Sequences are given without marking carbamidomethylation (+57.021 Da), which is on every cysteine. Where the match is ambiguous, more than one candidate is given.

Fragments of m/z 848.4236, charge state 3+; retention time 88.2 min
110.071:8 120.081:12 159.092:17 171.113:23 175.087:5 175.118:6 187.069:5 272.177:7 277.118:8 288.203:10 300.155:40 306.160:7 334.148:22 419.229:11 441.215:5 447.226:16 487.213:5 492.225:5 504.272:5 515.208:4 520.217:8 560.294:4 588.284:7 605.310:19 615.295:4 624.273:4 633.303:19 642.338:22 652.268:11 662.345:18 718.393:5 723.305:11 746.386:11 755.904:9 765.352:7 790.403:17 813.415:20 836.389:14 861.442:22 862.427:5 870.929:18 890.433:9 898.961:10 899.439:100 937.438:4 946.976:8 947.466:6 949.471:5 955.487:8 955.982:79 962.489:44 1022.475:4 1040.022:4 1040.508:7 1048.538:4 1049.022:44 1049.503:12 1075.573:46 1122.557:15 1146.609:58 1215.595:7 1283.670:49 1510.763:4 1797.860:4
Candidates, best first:
1. LGEFWLGN[Deamidated]DNIHALTAQGTSELR (99%)
Formula: C112H171N31O37 | Monoisotopic mass: 2542.2452 Da | Cleavages seen: 19 of 22 | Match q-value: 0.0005 | Protein match: Ficolin-2 (FCN2, Q15485) | Residues: 170-192
Identified fragments: {"y17^2+": 899.439, "y18^2+": 955.982, "y11": 1146.609, "y12": 1283.670, "y10": 1075.573, "y19^2+": 1049.022, "y9": 962.489, "b3": 300.155, "b2": 171.113, "y8": 861.442, "y12^2+": 642.338, "y15^2+": 813.415, "b5": 633.303, "a5": 605.310, "y16^2+": 870.929, "y6": 662.345, "immonium W": 159.092, "y7": 790.403, "b4": 447.226, "y20^2+": 1122.557, "immonium F": 120.081, "b6": 746.386, "a4": 419.229, "y2": 288.203, "y17-H2O^2+": 890.433, "y14^2+": 755.904, "immonium H": 110.071, "int. GEFW": 520.217, "y18-H2O^2+": 946.976, "int. EF": 277.118, "y19-NH3^2+": 1040.508, "y22^2+": 1215.595, "y1": 175.118, "y18-NH3^2+": 947.466, "a6": 718.393, "y4": 504.272, "int. GE": 187.069, "y17": 1797.860, "y19-H2O^2+": 1040.022, "b5-H2O": 615.295}

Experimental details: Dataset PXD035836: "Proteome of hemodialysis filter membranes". Sample organism: Homo sapiens. Sample conditions: material: hemodialysis membrane eluate; clinical group: end stage renal disease; treatment: hemodialysis; extract: chaotropic buffer elution; time: day 9; method: Orbitrap Exploris 480 with FAIMS. The protein sample was treated with trypsin for digestion. The method of fragmentation was HCD.